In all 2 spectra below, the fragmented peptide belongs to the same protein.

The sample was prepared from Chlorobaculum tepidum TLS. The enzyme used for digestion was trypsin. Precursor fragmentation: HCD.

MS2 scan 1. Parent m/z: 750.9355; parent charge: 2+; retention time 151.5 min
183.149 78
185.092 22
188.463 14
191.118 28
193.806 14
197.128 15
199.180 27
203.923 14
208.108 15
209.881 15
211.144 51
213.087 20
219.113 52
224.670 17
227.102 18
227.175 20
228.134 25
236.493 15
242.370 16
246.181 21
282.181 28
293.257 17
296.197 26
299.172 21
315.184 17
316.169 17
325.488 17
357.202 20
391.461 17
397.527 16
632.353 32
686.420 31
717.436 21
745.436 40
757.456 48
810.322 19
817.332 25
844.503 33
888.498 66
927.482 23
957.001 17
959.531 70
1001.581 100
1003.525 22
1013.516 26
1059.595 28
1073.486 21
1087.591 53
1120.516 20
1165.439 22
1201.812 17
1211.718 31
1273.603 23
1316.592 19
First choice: FAAPILMAGNGIVVK, 99%
Ion assignments: 246.181 -> y2, 686.420 -> y7, 757.456 -> y8, 888.498 -> y9, 1001.581 -> y10, 1211.718 -> y12, 219.113 -> b2, 191.118 -> a2, 282.181 -> internal-API, 316.169 -> internal-LMA

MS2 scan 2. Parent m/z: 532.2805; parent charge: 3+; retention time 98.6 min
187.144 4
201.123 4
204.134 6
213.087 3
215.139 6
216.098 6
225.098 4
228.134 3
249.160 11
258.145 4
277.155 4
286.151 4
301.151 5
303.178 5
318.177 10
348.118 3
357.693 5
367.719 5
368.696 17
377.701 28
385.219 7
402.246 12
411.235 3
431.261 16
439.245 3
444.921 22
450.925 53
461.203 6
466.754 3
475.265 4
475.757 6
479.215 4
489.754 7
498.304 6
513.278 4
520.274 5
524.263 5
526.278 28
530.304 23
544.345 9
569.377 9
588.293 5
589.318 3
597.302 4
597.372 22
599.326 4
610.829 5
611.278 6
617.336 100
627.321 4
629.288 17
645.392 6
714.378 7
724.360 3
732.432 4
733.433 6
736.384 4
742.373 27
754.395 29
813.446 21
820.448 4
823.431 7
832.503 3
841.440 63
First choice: EDLRDLVHSQVQR, 99%
Ion assignments: 303.178 -> y2, 402.246 -> y3, 530.304 -> y4, 617.336 -> y5, 754.395 -> y6, 377.701 -> y6 2+, 450.925 -> y11 3+, 629.288 -> b5, 742.373 -> b6, 841.440 -> b7, 489.754 -> b8 2+, 597.302 -> b10 2+, 286.151 -> y2-NH3, 385.219 -> y3-NH3, 513.278 -> y4-NH3, 599.326 -> y5-H2O, 736.384 -> y6-H2O, 368.696 -> y6-H2O 2+, 475.265 -> y8-NH3 2+, 610.829 -> y10-NH3 2+, 611.278 -> b5-H2O, 724.360 -> b6-H2O, 823.431 -> b7-H2O, 524.263 -> b9-H2O 2+, 588.293 -> b10-H2O 2+, 714.378 -> a6, 813.446 -> a7, 526.278 -> precursor-H2O 3+, 216.098 -> internal-SQ, 225.098 -> internal-HS, 228.134 -> internal-QV, 498.304 -> internal-LRDL

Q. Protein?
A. Aldehyde dehydrogenase family protein (CT1573, Q8KC53).

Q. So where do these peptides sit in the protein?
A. FAAPILMAGNGIVVK (139-153), EDLRDLVHSQVQR (310-322).

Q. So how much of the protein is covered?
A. Together they cover 28 out of 457 residues (6%).